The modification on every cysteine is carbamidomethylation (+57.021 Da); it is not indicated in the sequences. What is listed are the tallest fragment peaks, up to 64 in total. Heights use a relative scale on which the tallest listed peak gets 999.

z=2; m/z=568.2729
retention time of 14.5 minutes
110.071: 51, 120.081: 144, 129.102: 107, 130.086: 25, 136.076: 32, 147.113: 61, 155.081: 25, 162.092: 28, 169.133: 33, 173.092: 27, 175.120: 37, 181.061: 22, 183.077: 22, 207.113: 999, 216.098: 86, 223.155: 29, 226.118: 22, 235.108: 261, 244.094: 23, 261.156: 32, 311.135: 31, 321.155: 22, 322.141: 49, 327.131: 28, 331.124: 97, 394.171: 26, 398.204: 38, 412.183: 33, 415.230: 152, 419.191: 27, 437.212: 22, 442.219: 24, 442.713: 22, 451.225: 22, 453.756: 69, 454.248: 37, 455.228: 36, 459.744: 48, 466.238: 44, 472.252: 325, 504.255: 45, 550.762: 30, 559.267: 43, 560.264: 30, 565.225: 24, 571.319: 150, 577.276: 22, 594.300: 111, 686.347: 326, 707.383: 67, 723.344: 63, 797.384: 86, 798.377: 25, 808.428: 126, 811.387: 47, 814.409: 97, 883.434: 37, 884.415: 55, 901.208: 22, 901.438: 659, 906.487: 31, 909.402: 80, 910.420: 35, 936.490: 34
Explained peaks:
ion	m/z
y1 +K	147.113
y2 +N	261.156
y4 +PG	415.230
y5 +G	472.252
y6 +V	571.319
y7 +D	686.347
y8 +Q	814.409
y9 +S	901.438
y9++	451.225
b2 +SF	235.108
b3 +S	322.141
b5 +QD	565.225
y1-H2O	129.102
y1-NH3	130.086
y4-NH3	398.204
y5-NH3	455.228
y8-NH3	797.384
y9-H2O	883.434
y9-NH3	884.415
y9-H2O++	442.219
y9-NH3++	442.713
a2	207.113
precursor-H2O++	559.267
int GP	155.081
int SQ	216.098
int QD	244.094
int SQD	331.124
immonium F	120.081
Assignment: SFSQDVGPGNK, probability 99%
Formula: C48H74N14O18
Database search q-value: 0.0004
Protein match: Myeloid-derived growth factor (Mydgf, Q9CPT4)
Position in protein: 43-53
Organism: Mus musculus
Peptide ends: one end was not made by the enzyme
Residues whose order the peaks leave open: S1-F2, P8-G9

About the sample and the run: Organism(s): Mus musculus. Recorded for this sample: material: primary myoblasts; genotype: floxed control (Tnf flox); time: 2 days differentiation; extract: cytoplasmic protein fraction. Protease used: trypsin. Instrument: Orbitrap Exploris 480, HCD.